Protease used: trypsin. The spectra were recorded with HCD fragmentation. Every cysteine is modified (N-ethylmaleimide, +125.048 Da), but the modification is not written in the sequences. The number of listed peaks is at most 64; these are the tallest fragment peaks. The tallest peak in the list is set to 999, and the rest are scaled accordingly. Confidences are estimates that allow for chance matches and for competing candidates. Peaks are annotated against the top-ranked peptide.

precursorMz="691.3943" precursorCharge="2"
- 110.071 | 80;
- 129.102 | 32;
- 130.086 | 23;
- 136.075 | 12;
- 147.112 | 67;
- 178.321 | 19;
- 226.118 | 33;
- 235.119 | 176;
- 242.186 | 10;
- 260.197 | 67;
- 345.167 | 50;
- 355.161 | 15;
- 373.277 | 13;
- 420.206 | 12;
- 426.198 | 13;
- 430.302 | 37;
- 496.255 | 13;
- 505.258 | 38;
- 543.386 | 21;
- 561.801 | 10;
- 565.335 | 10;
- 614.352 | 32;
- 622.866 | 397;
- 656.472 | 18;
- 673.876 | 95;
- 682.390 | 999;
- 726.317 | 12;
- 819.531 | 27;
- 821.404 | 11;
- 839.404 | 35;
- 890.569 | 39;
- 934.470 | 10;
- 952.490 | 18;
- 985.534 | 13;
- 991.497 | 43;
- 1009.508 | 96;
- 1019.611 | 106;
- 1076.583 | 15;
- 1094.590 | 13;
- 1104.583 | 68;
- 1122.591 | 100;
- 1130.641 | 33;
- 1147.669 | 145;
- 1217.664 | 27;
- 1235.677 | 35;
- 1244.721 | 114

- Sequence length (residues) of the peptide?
  Peptide length = 12 residues.

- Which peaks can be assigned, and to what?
  110.071 [imm. H] | 129.102 [y1-H2O] | 130.086 [y1-NH3] | 136.075 [imm. Y] | 147.112 [y1] | 226.118 [internal PQ] | 235.119 [b2] | 242.186 [y2-H2O] | 260.197 [y2] | 345.167 [b3-H2O] | 355.161 [internal PQE] | 373.277 [y3] | 420.206 [b7++] | 426.198 [internal PQEA] | 430.302 [y4] | 496.255 [b9-H2O++] | 505.258 [b9++] | 543.386 [y5] | 561.801 [b10++] | 565.335 [y10-H2O++] | 614.352 [y11-NH3++] | 622.866 [y11++] | 656.472 [y6] | 682.390 [parent-H2O++] | 726.317 [b6] | 819.531 [y7] | 839.404 [b7] | 890.569 [y8] | 934.470 [b8-H2O] | 952.490 [b8] | 991.497 [b9-H2O] | 1009.508 [b9] | 1019.611 [y9] | 1104.583 [b10-H2O] | 1122.591 [b10] | 1130.641 [y10-NH3] | 1147.669 [y10] | 1217.664 [b11-H2O] | 1235.677 [b11] | 1244.721 [y11]

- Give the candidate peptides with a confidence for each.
  HPQEAYLLGLIK (prob. 99%)

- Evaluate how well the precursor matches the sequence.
  The expected m/z is 691.3955, making the error -1.8 ppm.

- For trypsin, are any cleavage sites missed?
  No site was missed.